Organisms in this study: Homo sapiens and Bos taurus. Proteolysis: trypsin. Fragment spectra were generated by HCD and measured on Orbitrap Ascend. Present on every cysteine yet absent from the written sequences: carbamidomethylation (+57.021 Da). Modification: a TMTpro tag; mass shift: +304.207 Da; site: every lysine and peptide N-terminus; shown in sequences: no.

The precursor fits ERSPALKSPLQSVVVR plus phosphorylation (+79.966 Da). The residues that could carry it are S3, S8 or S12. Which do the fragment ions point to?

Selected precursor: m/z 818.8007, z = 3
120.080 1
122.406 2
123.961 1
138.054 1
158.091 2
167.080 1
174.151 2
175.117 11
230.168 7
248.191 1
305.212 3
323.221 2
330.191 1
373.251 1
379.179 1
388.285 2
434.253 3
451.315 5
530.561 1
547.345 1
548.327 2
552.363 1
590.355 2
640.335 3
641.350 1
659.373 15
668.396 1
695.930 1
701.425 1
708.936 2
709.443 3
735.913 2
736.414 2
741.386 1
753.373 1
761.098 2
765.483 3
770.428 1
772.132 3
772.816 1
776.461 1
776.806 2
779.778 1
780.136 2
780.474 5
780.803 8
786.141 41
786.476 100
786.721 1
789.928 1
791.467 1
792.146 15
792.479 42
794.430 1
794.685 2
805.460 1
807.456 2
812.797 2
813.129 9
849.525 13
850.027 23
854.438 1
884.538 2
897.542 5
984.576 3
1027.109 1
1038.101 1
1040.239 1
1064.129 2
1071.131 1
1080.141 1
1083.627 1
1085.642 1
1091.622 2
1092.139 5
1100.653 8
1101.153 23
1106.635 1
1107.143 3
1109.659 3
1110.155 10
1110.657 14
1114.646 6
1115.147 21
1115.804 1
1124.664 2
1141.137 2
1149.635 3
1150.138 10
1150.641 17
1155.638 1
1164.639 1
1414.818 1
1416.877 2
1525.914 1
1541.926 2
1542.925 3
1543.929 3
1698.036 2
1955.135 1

Site assignment: S3 (ERS[Phospho]PALKSPLQSVVVR). Ion(s) y11^2 at 765.483, y13^2 at 849.525 and y9 at 984.576: match for S3, no match for S8. The ion evidence from y13^2 at 849.525, y8 at 897.542 and y9 at 984.576 matches a modified S3 and not a modification on S12.

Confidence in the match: 0.99
Peak identities:
ion	m/z
y1-NH3	158.091
y1	175.117
intact tag	305.212
b3-H3PO4^2	330.191
y3	373.251
b3^2	379.179
b1	434.253
b2	590.355
b3-H3PO4	659.373
y10^2	708.936
y10^2+i	709.443
b7^2	735.913
b7^2+i	736.414
y11^2	765.483
b8-H2O^2	770.428
precursor-H3PO4^3	786.141
precursor-H3PO4^3+i	786.476
y12-NH3^2	792.479
precursor-H2O^3	812.797
precursor-NH3^3	813.129
y13^2	849.525
y13^2+i	850.027
y8	897.542
y9	984.576
y10	1416.877
y13	1698.036